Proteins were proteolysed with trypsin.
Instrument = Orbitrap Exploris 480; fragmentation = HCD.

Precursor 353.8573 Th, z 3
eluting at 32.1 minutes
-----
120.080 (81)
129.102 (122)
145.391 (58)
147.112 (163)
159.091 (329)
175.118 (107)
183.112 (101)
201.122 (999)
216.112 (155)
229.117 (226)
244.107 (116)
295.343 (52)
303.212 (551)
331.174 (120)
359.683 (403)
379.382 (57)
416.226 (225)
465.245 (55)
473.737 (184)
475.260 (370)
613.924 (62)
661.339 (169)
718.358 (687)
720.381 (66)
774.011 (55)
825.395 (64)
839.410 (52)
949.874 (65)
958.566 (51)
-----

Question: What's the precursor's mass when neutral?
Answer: M = (m/z − 1.00728) × 3 = 1058.550 Da.

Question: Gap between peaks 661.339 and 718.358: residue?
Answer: A difference of 57.019 is observed; it matches glycine (G), residue mass 57.021.

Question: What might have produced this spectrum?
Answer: IDLGWGDKR
Confidence: 0.99

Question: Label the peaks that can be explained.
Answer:
  201.122 a2
  718.358 y6
  303.212 y2
  359.683 y6^2
  475.260 y4
  159.091 immonium W
  229.117 b2
  416.226 y7^2
  473.737 y8^2
  661.339 y5
  216.112 int(GW-CO)
  331.174 y5^2
  244.107 int(GW)
  175.118 y1

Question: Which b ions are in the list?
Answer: b2.